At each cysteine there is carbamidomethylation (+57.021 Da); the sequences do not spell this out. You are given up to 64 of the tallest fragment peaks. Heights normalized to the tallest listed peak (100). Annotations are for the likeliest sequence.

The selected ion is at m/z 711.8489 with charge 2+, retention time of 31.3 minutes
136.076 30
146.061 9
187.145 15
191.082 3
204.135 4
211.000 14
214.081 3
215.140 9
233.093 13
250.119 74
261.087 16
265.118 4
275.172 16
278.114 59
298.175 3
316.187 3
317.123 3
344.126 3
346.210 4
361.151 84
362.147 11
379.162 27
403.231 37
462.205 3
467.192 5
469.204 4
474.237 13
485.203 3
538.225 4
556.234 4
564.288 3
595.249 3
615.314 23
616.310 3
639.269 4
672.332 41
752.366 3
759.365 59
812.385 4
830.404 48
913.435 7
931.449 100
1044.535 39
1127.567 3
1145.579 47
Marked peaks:
ion	m/z
y2 +GK	204.135
y3 +A	275.172
y4 +A	346.210
y5 +G	403.231
y7 +PD	615.314
y8 +G	672.332
y9 +S	759.365
y10 +A	830.404
y11 +T	931.449
y12 +I	1044.535
y13 +T	1145.579
b2 +NY	278.114
b3 +T	379.162
y10-H2O	812.385
y11-H2O	913.435
y13-H2O	1127.567
y13-H2O 2+	564.288
b2-NH3	261.087
b3-H2O	361.151
b4-H2O	474.237
a2	250.119
int. TI-CO	187.145
int. TI	215.140
int. YT	265.118
int. TIT-H2O	298.175
int. TIT	316.187
int. PDGAAG	469.204
immonium Y	136.076
Candidates, best first:
* NYTITASGPDGAAGK	0.99
Modifications: none | Monoisotopic mass: 1421.6787 Da | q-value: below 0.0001 | Protein's organism: Brucella abortus | Precursor neutral mass: 1421.683 Da | Stretches of unproven order: N1-Y2, P9-D10, G14-K15

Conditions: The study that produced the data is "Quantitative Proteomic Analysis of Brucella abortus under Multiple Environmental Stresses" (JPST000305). In terms of species, the sample is from Brucella abortus. Sample details: strain: 104-M; material: cells. Protease: trypsin. The measurements were made on Q Exactive.